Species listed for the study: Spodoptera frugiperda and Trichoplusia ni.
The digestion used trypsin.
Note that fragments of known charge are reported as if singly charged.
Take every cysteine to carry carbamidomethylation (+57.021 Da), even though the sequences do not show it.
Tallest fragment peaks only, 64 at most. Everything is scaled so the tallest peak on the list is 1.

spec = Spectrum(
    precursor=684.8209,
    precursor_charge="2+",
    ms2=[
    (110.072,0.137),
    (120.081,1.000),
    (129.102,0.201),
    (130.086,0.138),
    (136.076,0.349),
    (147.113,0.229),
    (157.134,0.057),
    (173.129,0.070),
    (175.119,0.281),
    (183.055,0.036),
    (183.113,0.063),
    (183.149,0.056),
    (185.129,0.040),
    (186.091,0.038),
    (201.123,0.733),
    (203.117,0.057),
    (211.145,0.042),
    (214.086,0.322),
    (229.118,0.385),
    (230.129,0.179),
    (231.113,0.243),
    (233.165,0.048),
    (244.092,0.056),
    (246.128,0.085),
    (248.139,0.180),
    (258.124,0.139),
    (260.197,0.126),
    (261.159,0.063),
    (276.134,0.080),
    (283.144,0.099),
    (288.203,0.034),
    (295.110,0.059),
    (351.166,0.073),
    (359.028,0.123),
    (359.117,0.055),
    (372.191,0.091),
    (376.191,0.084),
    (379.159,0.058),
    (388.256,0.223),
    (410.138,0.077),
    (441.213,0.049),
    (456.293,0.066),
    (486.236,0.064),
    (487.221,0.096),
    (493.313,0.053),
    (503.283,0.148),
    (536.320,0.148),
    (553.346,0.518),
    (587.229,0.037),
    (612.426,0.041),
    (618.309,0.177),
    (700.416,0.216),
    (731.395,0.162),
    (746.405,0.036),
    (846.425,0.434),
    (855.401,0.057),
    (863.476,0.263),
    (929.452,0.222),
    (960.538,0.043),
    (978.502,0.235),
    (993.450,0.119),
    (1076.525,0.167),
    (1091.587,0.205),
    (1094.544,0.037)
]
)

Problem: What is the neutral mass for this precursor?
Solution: 1367.627 Da, obtained as 2 × (m/z − 1.00728).

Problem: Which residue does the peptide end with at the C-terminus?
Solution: Lysine, i.e. K.

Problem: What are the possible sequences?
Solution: DLFM[Oxidation]DLDDGALK
Estimated confidence: 0.99

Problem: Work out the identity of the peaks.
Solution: imm(F) 120.08, y1-H2O 129.10, y1-NH3 130.09, y1 147.11, a2 201.12, b2 229.12, internal DGA 244.09, y2 260.20, internal DDGA 359.12, b3 376.19, y4 388.26, internal FM[Oxidation]D 410.14, y5 503.28, y6 618.31, y7 731.40, y8 846.43, y9-CH4SO 929.45, y9 993.45, y10-CH4SO 1076.53

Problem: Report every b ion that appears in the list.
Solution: b2 and b3.